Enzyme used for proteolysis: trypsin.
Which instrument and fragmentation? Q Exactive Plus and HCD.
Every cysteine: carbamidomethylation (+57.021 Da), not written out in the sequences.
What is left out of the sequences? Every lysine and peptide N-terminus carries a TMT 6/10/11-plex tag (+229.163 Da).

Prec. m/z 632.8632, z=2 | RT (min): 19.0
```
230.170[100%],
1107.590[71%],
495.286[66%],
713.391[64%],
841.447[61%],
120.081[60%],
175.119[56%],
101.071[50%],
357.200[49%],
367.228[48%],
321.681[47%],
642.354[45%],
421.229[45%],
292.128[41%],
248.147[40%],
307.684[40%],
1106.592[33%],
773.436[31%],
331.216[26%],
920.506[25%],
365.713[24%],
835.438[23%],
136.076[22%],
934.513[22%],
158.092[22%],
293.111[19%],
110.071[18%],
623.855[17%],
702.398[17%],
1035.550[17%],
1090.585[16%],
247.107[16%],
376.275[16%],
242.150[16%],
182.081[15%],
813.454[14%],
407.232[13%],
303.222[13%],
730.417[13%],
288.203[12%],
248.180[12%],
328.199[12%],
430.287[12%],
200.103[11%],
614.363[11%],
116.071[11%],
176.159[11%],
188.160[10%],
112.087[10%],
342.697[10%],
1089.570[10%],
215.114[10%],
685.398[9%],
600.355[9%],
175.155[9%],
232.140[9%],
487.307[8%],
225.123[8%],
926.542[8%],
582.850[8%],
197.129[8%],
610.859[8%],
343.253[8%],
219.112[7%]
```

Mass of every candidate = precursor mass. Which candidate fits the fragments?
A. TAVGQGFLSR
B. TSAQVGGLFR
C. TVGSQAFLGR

Candidate C. For the b and y ions, the match counts are 3 for A, 4 for B and 10 for C.

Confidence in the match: almost certain, 99%
Labelled peaks: whole tag = 230.170; immonium F = 120.081; y1 = 175.119; immonium Q = 101.071; b6 = 773.436; b1 = 331.216; b7 = 920.506; y8 = 835.438; y9 = 934.513; y1-NH3 = 158.092; parent-H2O++ = 623.855; b5 = 702.398; a1 = 303.222; y3-NH3 = 328.199; b2 = 430.287; immonium R-NH3 = 112.087; y2-NH3 = 215.114; y2 = 232.140; b3 = 487.307